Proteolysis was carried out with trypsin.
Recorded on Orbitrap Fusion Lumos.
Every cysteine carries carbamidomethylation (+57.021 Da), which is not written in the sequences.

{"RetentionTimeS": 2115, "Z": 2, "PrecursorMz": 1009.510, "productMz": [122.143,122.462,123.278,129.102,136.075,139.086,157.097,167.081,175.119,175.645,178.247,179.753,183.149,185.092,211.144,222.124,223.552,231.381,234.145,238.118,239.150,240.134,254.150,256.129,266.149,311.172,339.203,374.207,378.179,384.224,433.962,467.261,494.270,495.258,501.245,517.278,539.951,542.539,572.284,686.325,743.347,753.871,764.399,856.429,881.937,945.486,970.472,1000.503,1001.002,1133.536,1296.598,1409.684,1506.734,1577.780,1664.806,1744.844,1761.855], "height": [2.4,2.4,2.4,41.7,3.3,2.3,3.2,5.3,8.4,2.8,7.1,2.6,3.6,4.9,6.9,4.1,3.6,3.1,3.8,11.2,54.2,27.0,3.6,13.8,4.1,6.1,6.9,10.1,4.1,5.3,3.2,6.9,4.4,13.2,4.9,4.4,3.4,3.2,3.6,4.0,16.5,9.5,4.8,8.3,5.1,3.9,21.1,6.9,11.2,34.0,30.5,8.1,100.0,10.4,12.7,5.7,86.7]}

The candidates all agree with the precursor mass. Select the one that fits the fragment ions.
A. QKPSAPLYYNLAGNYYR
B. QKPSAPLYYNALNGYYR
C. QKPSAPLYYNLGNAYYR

C, namely QKPSAPLYYNLGNAYYR.

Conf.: firm, 99%
Peaks accounted for:
- Imm-Y, 136.08
- int(PS-28), 157.10
- int(PS-18), 167.08
- y(1), 175.12
- int(PL-28), 183.15
- int(PS), 185.09
- int(PL), 211.14
- int(PSA-18), 238.12
- b(2)-18, 239.15
- b(2)-17, 240.13
- int(PSA), 256.13
- int(PLY), 374.21
- int(KPSA), 384.22
- b(5)-18, 494.27
- b(5)-17, 495.26
- y(3), 501.25
- y(4), 572.28
- y(5), 686.33
- y(6), 743.35
- y(12)^2, 753.87
- int(PLYYNL), 764.40
- y(7), 856.43
- y(16)^2, 945.49
- y(8), 970.47
- parent-18^2, 1000.50
- parent-17^2, 1001.00
- y(9), 1133.54
- y(10), 1296.60
- y(11), 1409.68
- y(12), 1506.73
- y(13), 1577.78
- y(14), 1664.81
- y(15)-17, 1744.84
- y(15), 1761.86